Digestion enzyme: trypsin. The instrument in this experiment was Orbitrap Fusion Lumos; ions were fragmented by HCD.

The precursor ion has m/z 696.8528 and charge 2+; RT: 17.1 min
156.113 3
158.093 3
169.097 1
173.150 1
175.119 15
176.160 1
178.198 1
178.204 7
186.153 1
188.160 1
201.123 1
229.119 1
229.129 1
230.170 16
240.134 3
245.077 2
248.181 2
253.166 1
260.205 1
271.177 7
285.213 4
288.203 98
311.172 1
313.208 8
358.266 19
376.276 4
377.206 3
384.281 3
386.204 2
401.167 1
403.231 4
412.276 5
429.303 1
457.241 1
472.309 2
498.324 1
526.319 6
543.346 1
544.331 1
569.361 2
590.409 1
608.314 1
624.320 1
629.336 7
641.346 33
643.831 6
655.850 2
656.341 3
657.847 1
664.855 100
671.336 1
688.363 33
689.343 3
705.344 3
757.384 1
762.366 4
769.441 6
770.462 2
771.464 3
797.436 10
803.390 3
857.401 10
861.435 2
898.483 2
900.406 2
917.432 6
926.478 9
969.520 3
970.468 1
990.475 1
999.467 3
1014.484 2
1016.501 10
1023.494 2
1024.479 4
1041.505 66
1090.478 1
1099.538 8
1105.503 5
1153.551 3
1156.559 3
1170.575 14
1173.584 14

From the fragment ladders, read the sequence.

Precursor m/z = 696.8528, charge = 2+, neutral mass = 1391.691 Da.

From the C-terminus, the y series, with water plus one proton (19.018) as its origin:
y1 175.119: +156.101 = R
y2 288.203: +113.084 = L/I
y3 403.231: +115.028 = D
y? 688.363: +285.132 = a gap consistent with E + R, or V + W
y? 803.390: +115.027 = D
y? 917.432: +114.042 = N
y? 1016.501: +99.069 = V
Difference between MH+ and the last y ion: 376.20 = M(+15.99) with the terminal +229.16

b series, N-terminal residue first, counted from a proton (1.007):
b1 377.206: +376.199 = M(+15.99) with the terminal +229.16
b? 705.344: +328.138 = an unread stretch
b? 762.366: +57.022 = G
b? 861.435: +99.069 = V
b? 990.475: +129.040 = E
b? 1105.503: +115.028 = D
Whole peptide (MH+, less water) minus the last b ion: 269.18 = a gap consistent with L/I + R

The matching peptide is (tmt)-M(ox)VNDGVEDLR; 1391.692 Da is its calculated mass. The ladders do not distinguish L from I.

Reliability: 0.99
Peak annotations: 175.119 (y1+); 288.203 (y2+); 403.231 (y3+); 688.363 (y6+); 803.390 (y7+); 917.432 (y8+); 1016.501 (y9+); 377.206 (b1+); 705.344 (b4+); 762.366 (b5+); 861.435 (b6+); 990.475 (b7+); 1105.503 (b8+); 158.093 (y1-NH3+); 271.177 (y2-NH3+); 386.204 (y3-NH3+); 671.336 (y6-NH3+); 900.406 (y8-NH3+); 999.467 (y9-NH3+); 412.276 (b2-CH4SO+); 526.319 (b3-CH4SO+); 641.346 (b4-CH4SO+); 797.436 (b6-CH4SO+); 926.478 (b7-CH4SO+); 1041.505 (b8-CH4SO+); 664.855 (p-CH4SO++); 401.167 (internal DGVE); 230.170 (intact tag)